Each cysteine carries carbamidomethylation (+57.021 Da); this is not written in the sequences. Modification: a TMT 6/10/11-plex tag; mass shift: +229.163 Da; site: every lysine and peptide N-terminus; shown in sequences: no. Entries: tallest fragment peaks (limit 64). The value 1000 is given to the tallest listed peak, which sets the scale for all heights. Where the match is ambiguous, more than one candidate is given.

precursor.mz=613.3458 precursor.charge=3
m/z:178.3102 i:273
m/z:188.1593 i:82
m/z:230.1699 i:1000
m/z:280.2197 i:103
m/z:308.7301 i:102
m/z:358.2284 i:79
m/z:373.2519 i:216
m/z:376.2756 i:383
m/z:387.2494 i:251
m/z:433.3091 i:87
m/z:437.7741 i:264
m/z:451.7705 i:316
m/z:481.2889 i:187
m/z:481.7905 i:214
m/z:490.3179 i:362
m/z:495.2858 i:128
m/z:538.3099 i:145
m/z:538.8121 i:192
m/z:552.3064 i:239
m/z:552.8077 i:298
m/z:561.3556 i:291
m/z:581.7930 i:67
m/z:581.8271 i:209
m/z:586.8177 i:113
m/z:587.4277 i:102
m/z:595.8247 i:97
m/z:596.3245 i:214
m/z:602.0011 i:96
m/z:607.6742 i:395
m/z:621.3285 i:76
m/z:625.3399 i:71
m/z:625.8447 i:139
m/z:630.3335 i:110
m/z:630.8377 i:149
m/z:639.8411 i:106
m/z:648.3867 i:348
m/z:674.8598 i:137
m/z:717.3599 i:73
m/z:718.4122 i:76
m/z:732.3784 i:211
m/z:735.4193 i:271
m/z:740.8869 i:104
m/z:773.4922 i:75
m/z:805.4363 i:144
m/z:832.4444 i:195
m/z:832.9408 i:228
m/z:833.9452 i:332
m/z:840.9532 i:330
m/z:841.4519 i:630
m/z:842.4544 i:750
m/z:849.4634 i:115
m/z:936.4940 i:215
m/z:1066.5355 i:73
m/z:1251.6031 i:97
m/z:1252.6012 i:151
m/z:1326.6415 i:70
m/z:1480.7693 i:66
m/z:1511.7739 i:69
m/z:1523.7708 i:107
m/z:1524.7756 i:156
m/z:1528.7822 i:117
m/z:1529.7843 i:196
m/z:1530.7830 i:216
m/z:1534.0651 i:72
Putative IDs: {"KGEESNSSANK": "confident"}
Formula: C68[13C]12H135N18[15N]3O27 | Precursor error: +0.3 ppm | Backbone bonds with an ion: 9 of 10 | Precursor neutral mass: 1837.016 Da | Cleavage: one end was not made by the enzyme
Peak assignments: 230.1699 = intact tag; 376.2756 = y1; 387.2494 = b3^2; 451.7705 = b4^2; 490.3179 = y2; 495.2858 = b5^2; 552.3064 = b6^2; 552.8077 = b6^2 13C; 561.3556 = y3; 586.8177 = b7-18^2; 587.4277 = b1; 595.8247 = b7^2; 607.6742 = p-17^3; 630.3335 = b8-18^2; 630.8377 = b8-18^2 13C; 648.3867 = y4; 674.8598 = b9^2; 735.4193 = y5; 773.4922 = b3; 849.4634 = y6; 936.4940 = y7; 1251.6031 = y10

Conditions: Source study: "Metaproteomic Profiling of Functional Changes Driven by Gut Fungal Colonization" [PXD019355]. The biological source of the sample is Mus musculus. Sample details: material: jejunal tissue. The protease used was trypsin. MS instrument: Orbitrap Fusion Lumos | fragmentation: HCD.